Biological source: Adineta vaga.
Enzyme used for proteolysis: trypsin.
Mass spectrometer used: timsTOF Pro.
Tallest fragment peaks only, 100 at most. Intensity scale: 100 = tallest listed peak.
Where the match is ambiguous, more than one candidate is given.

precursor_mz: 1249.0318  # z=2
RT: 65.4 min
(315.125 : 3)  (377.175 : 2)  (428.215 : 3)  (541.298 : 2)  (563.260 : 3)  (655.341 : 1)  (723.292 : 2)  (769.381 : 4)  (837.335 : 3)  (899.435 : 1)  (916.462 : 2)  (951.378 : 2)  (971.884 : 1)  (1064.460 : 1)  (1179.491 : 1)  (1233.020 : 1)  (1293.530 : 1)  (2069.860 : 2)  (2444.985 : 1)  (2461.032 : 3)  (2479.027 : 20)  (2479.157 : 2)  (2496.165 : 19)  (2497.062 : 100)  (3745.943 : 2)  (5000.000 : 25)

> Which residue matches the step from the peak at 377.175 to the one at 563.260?
Between the peaks lies a gap of 186.085, matching tryptophan (W), for which the residue mass is 186.079.

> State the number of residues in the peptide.
The peptide is 20 residues long.

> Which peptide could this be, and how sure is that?
* ANEILNNFC[+57.0215]QNDLNNC[+57.0215]WSDR, 99%

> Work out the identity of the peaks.
y3 at 377.175; y4 at 563.260; y5 at 723.292; y6 at 837.335; y7 at 951.378; y8 at 1064.460; y9 at 1179.491; y10 at 1293.530; y16 at 2069.860; b3 at 315.125; b4 at 428.215; b5 at 541.298; b6 at 655.341; b7 at 769.381; b8 at 916.462; b8-NH3 at 899.435; p at 2497.062